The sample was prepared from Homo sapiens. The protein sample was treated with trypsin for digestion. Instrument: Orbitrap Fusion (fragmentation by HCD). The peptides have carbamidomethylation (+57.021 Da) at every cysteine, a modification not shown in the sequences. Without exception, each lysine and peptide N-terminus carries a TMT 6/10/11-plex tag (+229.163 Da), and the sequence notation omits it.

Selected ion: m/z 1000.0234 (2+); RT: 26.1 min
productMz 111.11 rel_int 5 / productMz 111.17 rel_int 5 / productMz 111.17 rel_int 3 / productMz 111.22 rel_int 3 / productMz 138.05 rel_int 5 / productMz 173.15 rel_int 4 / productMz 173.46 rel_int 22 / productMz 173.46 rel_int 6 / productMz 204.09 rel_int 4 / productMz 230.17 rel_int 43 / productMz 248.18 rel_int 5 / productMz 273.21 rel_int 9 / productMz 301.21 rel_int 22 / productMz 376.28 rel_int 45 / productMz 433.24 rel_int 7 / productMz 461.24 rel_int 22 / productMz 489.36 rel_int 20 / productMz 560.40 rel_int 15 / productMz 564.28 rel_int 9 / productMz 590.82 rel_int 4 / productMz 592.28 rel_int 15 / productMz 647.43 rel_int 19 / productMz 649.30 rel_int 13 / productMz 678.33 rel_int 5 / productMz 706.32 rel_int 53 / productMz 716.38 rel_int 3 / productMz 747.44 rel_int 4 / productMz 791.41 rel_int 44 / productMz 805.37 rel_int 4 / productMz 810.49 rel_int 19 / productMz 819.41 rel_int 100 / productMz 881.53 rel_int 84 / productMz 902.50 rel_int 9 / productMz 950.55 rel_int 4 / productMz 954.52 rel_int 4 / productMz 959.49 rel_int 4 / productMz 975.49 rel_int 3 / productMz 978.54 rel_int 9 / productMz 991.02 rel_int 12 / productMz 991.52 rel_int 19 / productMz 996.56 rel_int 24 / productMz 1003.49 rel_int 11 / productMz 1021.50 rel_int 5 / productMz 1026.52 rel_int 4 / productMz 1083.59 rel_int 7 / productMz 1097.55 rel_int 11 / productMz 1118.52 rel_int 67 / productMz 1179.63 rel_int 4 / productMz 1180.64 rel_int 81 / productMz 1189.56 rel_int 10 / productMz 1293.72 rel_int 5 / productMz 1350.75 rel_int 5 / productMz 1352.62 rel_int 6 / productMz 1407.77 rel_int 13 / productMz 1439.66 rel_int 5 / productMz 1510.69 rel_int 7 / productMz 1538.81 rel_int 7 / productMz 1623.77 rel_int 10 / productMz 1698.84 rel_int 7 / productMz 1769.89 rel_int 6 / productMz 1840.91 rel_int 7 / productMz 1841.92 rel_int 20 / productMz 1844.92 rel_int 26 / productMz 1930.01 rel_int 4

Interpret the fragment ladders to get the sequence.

Taking the precursor at m/z 1000.0234 with its charge of 2+, we get a neutral mass of 1998.032 Da.

y series (read from the C-terminus; start 19.018, water plus a proton):
y1 376.28: +357.26 = K(+229.16)
y2 489.36: +113.08 = L/I
y3 560.40: +71.04 = A
y4 647.43: +87.03 = S
y5 810.49: +163.06 = Y
y6 881.53: +71.04 = A
y7 996.56: +115.03 = perhaps D
y8 1083.59: +87.03 = S
y9 1180.64: +97.05 = P
y10 1293.72: +113.08 = L/I
y11 1350.75: +57.03 = G
y12 1407.77: +57.02 = G
y13 1538.81: +131.04 = M
y14 1698.84: +160.03 = C(+57.02)
Beyond the last y ion, up to the whole peptide (MH+): 300.20 = A with the terminal +229.16

b series (read from the N-terminus; start 1.007, a proton):
b1 301.21: +300.20 = A with the terminal +229.16
b2 461.24: +160.03 = C(+57.02)
b3 592.28: +131.04 = M
b4 649.30: +57.02 = G
b5 706.32: +57.02 = G
b6 819.41: +113.09 = L/I
b8 1003.49: +184.08 = a gap consistent with P + S
b9 1118.52: +115.03 = perhaps D
b10 1189.56: +71.04 = A
b11 1352.62: +163.06 = Y
b12 1439.66: +87.04 = S
b13 1510.69: +71.03 = A
b14 1623.77: +113.08 = L/I
Remaining mass between the last b ion and MH+ - H2O: 357.26 = K(+229.16)

Sequence with mass gaps: ACMGGLPS[115.03 Da]AYSALK. L is written for L/I.

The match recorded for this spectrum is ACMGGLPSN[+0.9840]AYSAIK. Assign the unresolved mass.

N[+0.9840] weighs 115.027, for the gap of 115.03.
Peptide mass: 1998.032 Da (calculated).

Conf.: confident, 99%
Interpreted peaks: 230.17 (whole tag); 273.21 (a1); 301.21 (b1); 376.28 (y1); 433.24 (a2); 461.24 (b2); 489.36 (y2); 560.40 (y3); 564.28 (a3); 590.82 (y9++); 592.28 (b3); 647.43 (y4); 649.30 (b4); 678.33 (a5); 706.32 (b5); 791.41 (a6); 810.49 (y5); 819.41 (b6); 881.53 (y6); 975.49 (a8); 978.54 (y7-H2O); 991.02 (precursor-H2O++); 991.52 (precursor-H2O++ 13C); 996.56 (y7); 1003.49 (b8); 1083.59 (y8); 1118.52 (b9); 1180.64 (y9); 1189.56 (b10); 1293.72 (y10); 1350.75 (y11); 1352.62 (b11); 1407.77 (y12); 1439.66 (b12); 1510.69 (b13); 1538.81 (y13); 1623.77 (b14); 1698.84 (y14)